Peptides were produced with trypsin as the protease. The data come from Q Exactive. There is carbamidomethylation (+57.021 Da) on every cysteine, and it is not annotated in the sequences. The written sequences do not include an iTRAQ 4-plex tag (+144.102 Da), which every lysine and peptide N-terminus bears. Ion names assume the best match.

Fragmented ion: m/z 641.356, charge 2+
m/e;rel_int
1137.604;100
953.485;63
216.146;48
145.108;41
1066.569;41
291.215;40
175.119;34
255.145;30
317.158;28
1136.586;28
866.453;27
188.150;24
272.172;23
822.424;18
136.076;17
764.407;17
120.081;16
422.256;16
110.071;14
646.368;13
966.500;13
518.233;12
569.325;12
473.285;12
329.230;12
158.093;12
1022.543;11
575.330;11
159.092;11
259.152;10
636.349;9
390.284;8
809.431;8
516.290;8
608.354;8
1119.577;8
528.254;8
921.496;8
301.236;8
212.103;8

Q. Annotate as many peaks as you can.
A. F immonium 120.081, Y immonium 136.076, intact tag 145.108, y1-NH3 158.093, y1 175.119, a1 188.150, b1 216.146, y2-NH3 255.145, y2 272.172, a2 301.236, b2 329.230, b4 473.285, y5 575.330, a5 608.354, b5 636.349, y6 646.368, b7 764.407, y7 809.431, y8 866.453, y9 953.485, y10 1066.569

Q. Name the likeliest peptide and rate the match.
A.
#1 AISGYAGFVPR | very high, 99%

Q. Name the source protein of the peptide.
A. Ciliary microtubule inner protein 2A (Cimip2a, Q9D4K5), residues 217 to 227.

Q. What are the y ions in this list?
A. y1, y2, y5, y6, y7, y8, y9 and y10.